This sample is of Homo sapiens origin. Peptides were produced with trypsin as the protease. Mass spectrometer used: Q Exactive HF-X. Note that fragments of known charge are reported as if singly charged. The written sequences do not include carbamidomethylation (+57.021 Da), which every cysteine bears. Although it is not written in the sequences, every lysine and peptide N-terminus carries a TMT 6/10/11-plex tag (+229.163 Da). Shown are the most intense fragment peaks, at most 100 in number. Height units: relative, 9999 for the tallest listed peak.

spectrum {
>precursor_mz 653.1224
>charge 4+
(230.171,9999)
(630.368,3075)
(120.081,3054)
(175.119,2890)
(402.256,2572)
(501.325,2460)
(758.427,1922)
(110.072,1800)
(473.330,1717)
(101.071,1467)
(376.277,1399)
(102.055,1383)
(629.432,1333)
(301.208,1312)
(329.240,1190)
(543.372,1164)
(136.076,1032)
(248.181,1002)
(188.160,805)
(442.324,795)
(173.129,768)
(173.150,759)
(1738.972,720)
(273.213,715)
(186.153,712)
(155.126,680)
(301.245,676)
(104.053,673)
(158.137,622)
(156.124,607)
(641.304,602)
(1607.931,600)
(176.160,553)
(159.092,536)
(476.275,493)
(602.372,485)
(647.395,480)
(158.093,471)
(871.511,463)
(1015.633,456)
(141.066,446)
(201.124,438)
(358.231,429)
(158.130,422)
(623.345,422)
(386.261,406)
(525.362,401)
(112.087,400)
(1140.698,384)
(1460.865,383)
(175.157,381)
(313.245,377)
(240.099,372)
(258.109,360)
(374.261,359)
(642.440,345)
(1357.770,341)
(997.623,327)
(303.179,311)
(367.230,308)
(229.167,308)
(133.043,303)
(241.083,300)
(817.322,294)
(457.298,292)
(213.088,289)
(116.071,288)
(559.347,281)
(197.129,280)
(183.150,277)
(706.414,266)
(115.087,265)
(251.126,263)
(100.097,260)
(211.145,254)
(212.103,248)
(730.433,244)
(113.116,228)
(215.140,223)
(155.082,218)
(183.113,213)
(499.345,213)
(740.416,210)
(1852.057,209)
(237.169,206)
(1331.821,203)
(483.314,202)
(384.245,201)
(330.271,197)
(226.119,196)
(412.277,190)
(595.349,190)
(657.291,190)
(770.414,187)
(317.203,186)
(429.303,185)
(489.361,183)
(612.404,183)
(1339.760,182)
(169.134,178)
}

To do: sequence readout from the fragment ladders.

Precursor: m/z 653.1224; charge: 4+; neutral mass: 2608.460 Da.

Series: y; read from: C-terminus; start: water plus a proton (19.018):
y1 175.119: +156.101 = R
y2 303.179: +128.060 = Q
y? 1331.821: +1028.642 = residues left unassigned
y? 1460.865: +129.044 = E
y? 1607.931: +147.066 = F
y? 1738.972: +131.041 = M
y? 1852.057: +113.085 = L/I
Beyond the last y ion, up to the whole peptide (MH+): 757.41 = residues left unassigned

b ions, from the N-terminus, starting at a proton (1.007):
b1 301.208: +300.201 = A with the terminal +229.16
b2 402.256: +101.048 = T
b3 501.325: +99.069 = V
b4 630.368: +129.043 = E
b5 758.427: +128.059 = Q
b6 871.511: +113.084 = L/I

Partial sequence: ATVEQLMFE{1028.642}QR. I and L are not distinguished.

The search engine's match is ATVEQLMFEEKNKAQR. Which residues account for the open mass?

EK[TMT6plex]NK[TMT6plex]A weighs 1028.638, for the gap of 1028.642.
Peptide mass: 2608.462 Da (calculated).

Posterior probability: 99%
Identified fragments: 101.071: Imm-Q; 102.055: Imm-E; 104.053: Imm-M; 112.087: Imm-R-NH3; 120.081: Imm-F; 158.093: y1-NH3; 175.119: y1; 230.171: cleaved tag; 273.213: a1; 301.208: b1; 303.179: y2; 374.261: a2; 384.245: b2-H2O; 402.256: b2; 473.330: a3; 483.314: b3-H2O; 501.325: b3; 602.372: a4; 630.368: b4; 730.433: a5; 740.416: b5-H2O; 758.427: b5; 871.511: b6; 1331.821: y7; 1460.865: y8; 1607.931: y9; 1738.972: y10; 1852.057: y11